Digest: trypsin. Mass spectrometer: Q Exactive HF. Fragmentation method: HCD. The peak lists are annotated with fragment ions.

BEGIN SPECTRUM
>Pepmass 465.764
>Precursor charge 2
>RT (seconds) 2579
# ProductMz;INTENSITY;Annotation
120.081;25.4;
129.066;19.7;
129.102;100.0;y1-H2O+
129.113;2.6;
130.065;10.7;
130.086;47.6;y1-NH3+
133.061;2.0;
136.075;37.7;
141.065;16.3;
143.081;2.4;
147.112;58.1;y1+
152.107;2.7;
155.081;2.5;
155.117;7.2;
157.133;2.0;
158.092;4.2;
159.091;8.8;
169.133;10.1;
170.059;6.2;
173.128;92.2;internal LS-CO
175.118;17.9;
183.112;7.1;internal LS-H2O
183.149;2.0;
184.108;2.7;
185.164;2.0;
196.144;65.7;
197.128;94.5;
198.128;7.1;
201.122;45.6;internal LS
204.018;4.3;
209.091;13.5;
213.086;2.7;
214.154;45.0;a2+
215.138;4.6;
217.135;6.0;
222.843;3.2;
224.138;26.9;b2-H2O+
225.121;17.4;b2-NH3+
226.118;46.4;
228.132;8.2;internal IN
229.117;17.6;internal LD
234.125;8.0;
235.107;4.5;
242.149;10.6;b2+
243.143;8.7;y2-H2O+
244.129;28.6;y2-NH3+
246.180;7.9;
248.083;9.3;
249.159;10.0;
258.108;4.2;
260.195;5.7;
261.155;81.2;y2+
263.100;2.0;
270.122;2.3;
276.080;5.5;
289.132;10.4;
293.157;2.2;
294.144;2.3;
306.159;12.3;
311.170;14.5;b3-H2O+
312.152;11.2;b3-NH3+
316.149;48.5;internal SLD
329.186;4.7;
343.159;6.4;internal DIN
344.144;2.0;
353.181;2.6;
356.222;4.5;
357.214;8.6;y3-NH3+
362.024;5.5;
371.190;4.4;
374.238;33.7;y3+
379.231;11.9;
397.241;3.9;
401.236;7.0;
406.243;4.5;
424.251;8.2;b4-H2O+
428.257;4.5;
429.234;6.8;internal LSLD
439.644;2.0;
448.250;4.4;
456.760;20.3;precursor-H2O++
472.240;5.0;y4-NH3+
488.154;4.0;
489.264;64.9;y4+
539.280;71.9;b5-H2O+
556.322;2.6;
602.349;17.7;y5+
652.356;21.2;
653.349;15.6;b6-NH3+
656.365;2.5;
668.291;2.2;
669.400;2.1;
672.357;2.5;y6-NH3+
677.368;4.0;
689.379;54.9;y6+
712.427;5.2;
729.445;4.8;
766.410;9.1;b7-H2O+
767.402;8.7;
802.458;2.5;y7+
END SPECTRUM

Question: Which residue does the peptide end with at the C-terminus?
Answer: Lysine, i.e. K.

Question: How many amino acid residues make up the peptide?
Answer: The peptide is 8 residues long.

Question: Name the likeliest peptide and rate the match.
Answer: QLSLDINK (0.99)

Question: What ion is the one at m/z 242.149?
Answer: m/z 242.149 represents b2+, namely the first 2 residues (QL), charge 1+.

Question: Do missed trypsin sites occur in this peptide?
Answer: No, none.

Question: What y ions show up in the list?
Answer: y1, y2, y3, y4, y5, y6 and y7.

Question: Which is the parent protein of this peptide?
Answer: Bromodomain-containing protein 4 (Brd4, Q9ESU6), residues 618 to 625; the same sequence is also encoded elsewhere (other genes: 2).